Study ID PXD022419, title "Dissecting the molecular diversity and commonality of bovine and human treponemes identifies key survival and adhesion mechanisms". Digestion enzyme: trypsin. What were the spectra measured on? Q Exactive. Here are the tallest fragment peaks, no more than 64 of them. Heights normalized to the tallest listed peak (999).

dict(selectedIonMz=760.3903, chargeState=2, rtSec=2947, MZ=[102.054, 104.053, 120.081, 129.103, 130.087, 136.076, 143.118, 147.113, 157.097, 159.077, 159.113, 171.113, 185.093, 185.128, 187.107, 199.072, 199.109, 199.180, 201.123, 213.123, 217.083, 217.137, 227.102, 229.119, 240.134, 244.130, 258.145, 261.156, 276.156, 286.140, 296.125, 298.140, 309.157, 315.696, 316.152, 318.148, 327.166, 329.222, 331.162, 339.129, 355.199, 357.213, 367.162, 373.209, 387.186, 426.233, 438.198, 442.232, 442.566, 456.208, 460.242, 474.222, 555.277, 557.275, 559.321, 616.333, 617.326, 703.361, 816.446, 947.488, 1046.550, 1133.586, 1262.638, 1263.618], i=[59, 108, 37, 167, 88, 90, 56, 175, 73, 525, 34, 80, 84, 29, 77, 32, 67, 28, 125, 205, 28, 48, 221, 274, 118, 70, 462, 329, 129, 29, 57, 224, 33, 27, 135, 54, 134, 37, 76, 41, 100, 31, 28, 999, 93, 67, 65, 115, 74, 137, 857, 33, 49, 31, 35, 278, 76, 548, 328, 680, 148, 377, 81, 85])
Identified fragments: 102.054 [immonium E]; 104.053 [immonium M]; 129.103 [y1-18]; 130.087 [y1-17]; 143.118 [internal AV-28]; 147.113 [y1]; 157.097 [internal GV]; 159.077 [b2]; 159.113 [internal SV-28]; 171.113 [internal AV]; 185.093 [internal SP]; 187.107 [internal SV]; 199.072 [internal ES-18]; 199.109 [internal PE-28]; 201.123 [internal LS]; 217.083 [internal ES]; 227.102 [internal PE]; 229.119 [internal VE]; 240.134 [b3-18]; 244.130 [internal SGV]; 258.145 [b3]; 276.156 [y2]; 298.140 [internal VES-18]; 316.152 [internal VES]; 318.148 [internal SVM]; 331.162 [internal SGVS]; 355.199 [y3-18]; 357.213 [internal LSGV]; 373.209 [y3]; 387.186 [b4]; 442.232 [y4-18]; 456.208 [b5-18]; 460.242 [y4]; 474.222 [b5]; 555.277 [b6-18]; 616.333 [y6]; 703.361 [y7]; 816.446 [y8]; 947.488 [y9]; 1046.550 [y10]; 1133.586 [y11]; 1262.638 [y12]
Best hit: SAVESVMLSGVSPEK [99%]
Modifications: none; Precursor error: +4.0 ppm; Matched intensity: 84%; Backbone bonds with an ion: 12 of 14; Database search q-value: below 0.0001; Measured neutral mass: 1518.766 Da